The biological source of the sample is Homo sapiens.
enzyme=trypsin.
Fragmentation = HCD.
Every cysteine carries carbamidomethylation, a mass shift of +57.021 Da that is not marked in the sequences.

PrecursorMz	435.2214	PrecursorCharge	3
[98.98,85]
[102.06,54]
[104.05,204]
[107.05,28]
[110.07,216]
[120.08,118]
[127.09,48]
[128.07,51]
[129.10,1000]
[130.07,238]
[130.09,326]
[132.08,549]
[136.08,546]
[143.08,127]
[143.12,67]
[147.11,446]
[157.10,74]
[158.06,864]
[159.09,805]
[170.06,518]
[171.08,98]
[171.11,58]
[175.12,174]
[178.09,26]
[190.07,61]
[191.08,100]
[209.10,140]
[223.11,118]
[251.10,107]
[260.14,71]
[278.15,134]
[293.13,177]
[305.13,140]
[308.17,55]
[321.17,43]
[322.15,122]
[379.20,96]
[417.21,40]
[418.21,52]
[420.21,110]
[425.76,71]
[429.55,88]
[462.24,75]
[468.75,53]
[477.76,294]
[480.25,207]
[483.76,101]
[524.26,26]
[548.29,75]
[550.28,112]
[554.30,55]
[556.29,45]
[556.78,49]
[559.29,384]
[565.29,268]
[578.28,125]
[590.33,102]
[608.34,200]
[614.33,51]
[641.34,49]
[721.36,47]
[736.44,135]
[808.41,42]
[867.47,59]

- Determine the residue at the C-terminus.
  Lysine (K).

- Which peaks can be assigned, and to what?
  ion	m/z
y1	147.11
y2	278.15
y3	379.20
y4	480.25
y5	608.34
y6	736.44
y8++	477.76
y9++	559.29
y1-H2O	129.10
y1-NH3	130.09
y2-H2O	260.14
y4-H2O	462.24
y5-H2O	590.33
y8-H2O++	468.75
y9-H2O++	550.28
a2	322.15
parent-NH3+++	429.55
immonium M	104.05
immonium Y	136.08
immonium W	159.09

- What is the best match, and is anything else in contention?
  WYSMKKTTMK
Est. probability: 99%
Alternatives: none in contention

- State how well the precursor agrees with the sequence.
  A theoretical m/z of 435.2228 puts the error at -3.1 ppm.